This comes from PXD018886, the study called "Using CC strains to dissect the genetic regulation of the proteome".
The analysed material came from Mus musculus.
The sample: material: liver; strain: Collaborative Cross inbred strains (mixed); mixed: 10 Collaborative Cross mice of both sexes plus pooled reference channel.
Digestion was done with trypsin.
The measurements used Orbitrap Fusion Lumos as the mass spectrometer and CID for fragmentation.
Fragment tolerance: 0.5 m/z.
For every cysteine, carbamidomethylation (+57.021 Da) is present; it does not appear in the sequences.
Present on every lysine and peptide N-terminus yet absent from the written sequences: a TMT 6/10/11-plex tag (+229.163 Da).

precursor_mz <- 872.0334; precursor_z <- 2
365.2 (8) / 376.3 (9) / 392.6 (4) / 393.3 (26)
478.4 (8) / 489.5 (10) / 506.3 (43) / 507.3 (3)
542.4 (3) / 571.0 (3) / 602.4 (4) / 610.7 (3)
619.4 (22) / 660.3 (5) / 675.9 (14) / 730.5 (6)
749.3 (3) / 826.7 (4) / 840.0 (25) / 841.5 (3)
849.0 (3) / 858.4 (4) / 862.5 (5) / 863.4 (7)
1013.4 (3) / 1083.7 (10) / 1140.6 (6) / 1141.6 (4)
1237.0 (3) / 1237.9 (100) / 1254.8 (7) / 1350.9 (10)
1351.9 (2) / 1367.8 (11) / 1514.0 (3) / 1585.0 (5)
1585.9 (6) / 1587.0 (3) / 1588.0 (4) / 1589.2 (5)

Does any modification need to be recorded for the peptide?
Nope.

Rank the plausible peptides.
YLPGPQQQIIK
Match probability: 99%
Alternative assignments: n/a

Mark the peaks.
a1 365.2, y1 376.3, b1 393.3, a2 478.4, y2 489.5, b2 506.3, b2+i 507.3, y7²⁺ 542.4, y8²⁺ 571.0, y3 602.4, y9²⁺ 619.4, b4 660.3, y10²⁺ 675.9, y4 730.5, y5-NH3 841.5, y5 858.4, b7 1013.4, y7 1083.7, y8 1140.6, y9 1237.9, b9 1254.8, y10 1350.9, y10+i 1351.9, b10 1367.8

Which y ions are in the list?
y1, y2, y3, y4, y5, y7, y8, y9 and y10.

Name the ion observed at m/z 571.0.
m/z 571.0, ion y8²⁺, the last 8 residues (GPQQQIIK), charge 2+.

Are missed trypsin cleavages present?
None were missed.

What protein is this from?
Cytochrome P450 2A12 (Cyp2a12, P56593), residues 228 to 238; number of other genes with the same peptide: 1.